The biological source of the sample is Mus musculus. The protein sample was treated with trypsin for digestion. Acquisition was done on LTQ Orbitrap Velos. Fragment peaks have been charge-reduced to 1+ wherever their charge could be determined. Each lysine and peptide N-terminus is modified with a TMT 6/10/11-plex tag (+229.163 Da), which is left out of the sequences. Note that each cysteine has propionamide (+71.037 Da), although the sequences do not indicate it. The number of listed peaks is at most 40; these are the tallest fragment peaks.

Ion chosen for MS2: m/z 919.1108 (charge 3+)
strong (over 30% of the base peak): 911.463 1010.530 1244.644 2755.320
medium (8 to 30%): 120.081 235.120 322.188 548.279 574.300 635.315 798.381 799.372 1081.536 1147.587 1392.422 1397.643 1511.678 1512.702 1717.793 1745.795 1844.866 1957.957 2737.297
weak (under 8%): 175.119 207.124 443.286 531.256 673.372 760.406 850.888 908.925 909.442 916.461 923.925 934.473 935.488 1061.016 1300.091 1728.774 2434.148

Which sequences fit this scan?
  NVTESSSFSGGDNPHVLYSPEFR, 99%

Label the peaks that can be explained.
175.119 is y1, 322.188 is y2, 548.279 is y4, 635.315 is y5, 798.381 is y6, 911.463 is y7, 1010.530 is y8, 1147.587 is y9, 574.300 is y9 2+, 1244.644 is y10, 443.286 is b2, 673.372 is b4, 760.406 is b5, 934.473 is b7, 1081.536 is b8, 1397.643 is b12, 1511.678 is b13, 1745.795 is b15, 1844.866 is b16, 1957.957 is b17, 1061.016 is b18 2+, 2434.148 is b21, 531.256 is y4-NH3, 916.461 is b7-H2O, 1728.774 is b15-NH3, 1717.793 is a15, 2755.320 is parent, 207.124 is internal-PH-CO, 235.120 is internal-PH, 120.081 is F immonium